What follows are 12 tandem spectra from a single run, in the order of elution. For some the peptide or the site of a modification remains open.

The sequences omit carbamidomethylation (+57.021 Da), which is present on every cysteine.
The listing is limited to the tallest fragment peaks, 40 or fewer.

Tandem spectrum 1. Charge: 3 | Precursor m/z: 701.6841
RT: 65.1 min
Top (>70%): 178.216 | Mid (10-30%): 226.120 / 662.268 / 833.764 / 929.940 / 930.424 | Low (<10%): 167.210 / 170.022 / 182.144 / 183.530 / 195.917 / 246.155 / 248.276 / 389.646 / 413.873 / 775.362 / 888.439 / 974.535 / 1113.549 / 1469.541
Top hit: VQDIK[GG]YEPQLLADDDAR (90%)
Fragment assignments:
246.155	y2
662.268	y6
775.362	y7
888.439	y8
1113.549	y10
929.940	y15-NH3 2+

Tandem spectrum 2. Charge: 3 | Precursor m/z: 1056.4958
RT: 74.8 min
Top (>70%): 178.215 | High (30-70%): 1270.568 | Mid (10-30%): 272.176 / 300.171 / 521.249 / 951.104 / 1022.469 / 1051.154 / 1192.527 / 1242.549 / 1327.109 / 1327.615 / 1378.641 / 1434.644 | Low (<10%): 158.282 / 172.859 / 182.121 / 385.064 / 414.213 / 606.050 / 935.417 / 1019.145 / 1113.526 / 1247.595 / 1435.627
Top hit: LWNTLGVCK[GG]YTVQDESHSEWVSCVR (90%)
Fragment assignments:
521.249	y4
1022.469	y8
1192.527	y18 2+
1270.568	y20 2+
1327.109	y21 2+
1434.644	y23 2+
300.171	b2
414.213	b3
272.176	a2
1327.615	y21 2+ isotope

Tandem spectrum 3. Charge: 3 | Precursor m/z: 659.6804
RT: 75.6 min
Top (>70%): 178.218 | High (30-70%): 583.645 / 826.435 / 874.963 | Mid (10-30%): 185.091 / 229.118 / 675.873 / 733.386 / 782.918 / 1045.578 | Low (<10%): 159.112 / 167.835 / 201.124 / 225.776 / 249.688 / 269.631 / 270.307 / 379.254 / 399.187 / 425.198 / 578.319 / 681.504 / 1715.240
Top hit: LDPSVDFSAFMKHLKK[GG] (50%) or LDPSVDFSAFMKHLK[GG]K (25%) or LDPSVDFSAFMK[GG]HLKK (15%)
These differ only in where the modification sits.
Fragment assignments (top candidate):
675.873	y10 2+
733.386	y11 2+
782.918	y12 2+
826.435	y13 2+
874.963	y14 2+
583.645	y14 3+
229.118	b2
201.124	a2
399.187	int(DPSV)

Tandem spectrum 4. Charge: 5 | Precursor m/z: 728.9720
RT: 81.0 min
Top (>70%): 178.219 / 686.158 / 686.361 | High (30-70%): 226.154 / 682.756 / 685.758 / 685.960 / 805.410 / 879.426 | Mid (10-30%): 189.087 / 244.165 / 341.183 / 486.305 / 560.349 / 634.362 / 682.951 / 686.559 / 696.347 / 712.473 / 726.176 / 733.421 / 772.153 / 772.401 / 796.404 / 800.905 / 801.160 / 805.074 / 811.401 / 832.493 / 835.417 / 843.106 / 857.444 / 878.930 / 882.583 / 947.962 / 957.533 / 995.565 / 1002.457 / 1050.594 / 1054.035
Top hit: TDPKDPANYILHAVLVHSGDNHGGHYVVYLNPK (90%)
Fragment assignments:
244.165	y2
634.362	y5
733.421	y6
832.493	y7
995.565	y8
835.417	y15 2+
878.930	y16 2+
805.074	y22 3+
685.758	y31 5+
1002.457	b9
226.154	y2-H2O
341.183	y3-NH3
189.087	a2
685.960	y31 5+ isotope
686.158	y31 5+ 2nd isotope
686.361	y31 5+ 3rd isotope
805.410	y22 3+ isotope
879.426	y16 2+ isotope

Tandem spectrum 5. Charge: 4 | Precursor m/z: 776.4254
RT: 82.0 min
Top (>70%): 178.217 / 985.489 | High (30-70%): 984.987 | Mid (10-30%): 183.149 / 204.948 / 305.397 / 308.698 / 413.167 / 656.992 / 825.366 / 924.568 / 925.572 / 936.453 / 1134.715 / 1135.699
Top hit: KPFPLVK[GG]PLPGEEPLFTIPHTQEAFR (35%) or K[GG]PFPLVKPLPGEEPLFTIPHTQEAFR (25%)
These differ only in where the modification sits.
Fragment assignments (top candidate):
985.489	y8
936.453	y16 2+
984.987	y17 2+
656.992	y17 3+
924.568	b7
1134.715	b9
413.167	int(PGEE)

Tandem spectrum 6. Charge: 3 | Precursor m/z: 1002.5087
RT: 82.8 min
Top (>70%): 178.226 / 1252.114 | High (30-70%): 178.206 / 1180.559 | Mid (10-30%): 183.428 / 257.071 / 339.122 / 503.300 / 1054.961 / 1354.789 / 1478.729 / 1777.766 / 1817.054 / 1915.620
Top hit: FIK[GG]PLSNAYHELAQVYSTNNPSELR (60%)
Fragment assignments:
1180.559	y10
1478.729	y13
1252.114	y22 2+
503.300	b3

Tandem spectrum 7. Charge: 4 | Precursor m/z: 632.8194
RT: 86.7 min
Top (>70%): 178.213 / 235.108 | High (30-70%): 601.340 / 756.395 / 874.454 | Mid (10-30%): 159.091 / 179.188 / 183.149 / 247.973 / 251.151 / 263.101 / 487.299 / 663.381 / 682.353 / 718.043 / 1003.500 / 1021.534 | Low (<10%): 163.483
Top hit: DFGLLHLEQTEK[GG]ECLNQLAR (90%)
Fragment assignments:
487.299	y4
601.340	y5
874.454	y7
1003.500	y8
263.101	b2
235.108	a2
251.151	int(LH)

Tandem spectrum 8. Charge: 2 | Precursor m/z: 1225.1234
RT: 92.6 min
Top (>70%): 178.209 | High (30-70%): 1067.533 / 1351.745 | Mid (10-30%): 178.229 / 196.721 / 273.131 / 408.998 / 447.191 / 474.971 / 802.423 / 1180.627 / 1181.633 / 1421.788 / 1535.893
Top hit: NNWEK[GG]EIAAVISPELEHLDK (60%)
Fragment assignments:
1067.533	y9
1180.627	y10
1421.788	y13

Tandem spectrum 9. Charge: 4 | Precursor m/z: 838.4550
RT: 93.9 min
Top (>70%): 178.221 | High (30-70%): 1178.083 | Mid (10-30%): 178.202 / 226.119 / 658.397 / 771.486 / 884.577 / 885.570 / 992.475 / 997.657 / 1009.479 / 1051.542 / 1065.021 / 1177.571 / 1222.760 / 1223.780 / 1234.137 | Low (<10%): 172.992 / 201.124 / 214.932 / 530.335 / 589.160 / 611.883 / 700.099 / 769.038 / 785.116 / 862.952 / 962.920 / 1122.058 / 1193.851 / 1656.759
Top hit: DLDELSRYPEDKITPENLPQILLQLK[GG]R (90%)
Fragment assignments:
530.335	y3
658.397	y4
771.486	y5
884.577	y6
997.657	y7
1222.760	y9
611.883	y9 2+
992.475	b8
1065.021	b18 2+
1177.571	b20 2+
1234.137	b21 2+
201.124	a2
226.119	int(PQ)

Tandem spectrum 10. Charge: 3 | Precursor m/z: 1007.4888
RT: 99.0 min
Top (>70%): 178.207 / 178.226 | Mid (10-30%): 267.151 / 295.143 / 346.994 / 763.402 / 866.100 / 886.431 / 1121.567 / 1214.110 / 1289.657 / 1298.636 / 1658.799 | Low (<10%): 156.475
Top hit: FFMPAWNLEIIGTYAQTEMGHGTHLR (60%)
Fragment assignments:
1658.799	y15
886.431	y16 2+
1214.110	y21 2+
295.143	b2
267.151	a2

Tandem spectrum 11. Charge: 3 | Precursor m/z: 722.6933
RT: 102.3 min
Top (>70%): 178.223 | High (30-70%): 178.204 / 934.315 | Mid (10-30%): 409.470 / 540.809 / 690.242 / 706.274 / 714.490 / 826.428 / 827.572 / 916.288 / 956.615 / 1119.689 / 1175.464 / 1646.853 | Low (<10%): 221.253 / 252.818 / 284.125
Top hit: CEGDEVEDLYELLK[GG]LVK (85%)
Fragment assignments:
714.490	y5
827.572	y6
956.615	y7
1119.689	y8
690.242	b6
934.315	b8

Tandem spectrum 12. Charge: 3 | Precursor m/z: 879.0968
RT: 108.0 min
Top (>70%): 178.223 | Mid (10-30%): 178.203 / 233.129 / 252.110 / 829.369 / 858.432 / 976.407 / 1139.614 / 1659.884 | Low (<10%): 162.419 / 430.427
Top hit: HNIMDFAM[Oxidation]PYFIQVMKEYLTK (55%)
Fragment assignments:
1139.614	y9
1659.884	y13
252.110	b2
829.369	b7
976.407	b8

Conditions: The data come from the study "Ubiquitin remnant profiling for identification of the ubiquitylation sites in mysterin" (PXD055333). Taxonomy: Homo sapiens. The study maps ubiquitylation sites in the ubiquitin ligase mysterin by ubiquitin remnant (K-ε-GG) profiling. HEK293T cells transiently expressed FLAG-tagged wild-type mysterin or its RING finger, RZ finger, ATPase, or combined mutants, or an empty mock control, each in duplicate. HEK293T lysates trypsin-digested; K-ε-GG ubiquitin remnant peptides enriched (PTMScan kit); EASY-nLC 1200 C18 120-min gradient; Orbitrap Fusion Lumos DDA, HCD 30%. Sample details: strain: HEK293T; material: cells; genotype: mysterin RING finger and RZ finger mutant (H4014N/H4509A) overexpression; extract: K-ε-GG ubiquitin remnant peptide enrichment. The sample was digested using trypsin. Spectra were recorded on Orbitrap Fusion Lumos using HCD fragmentation.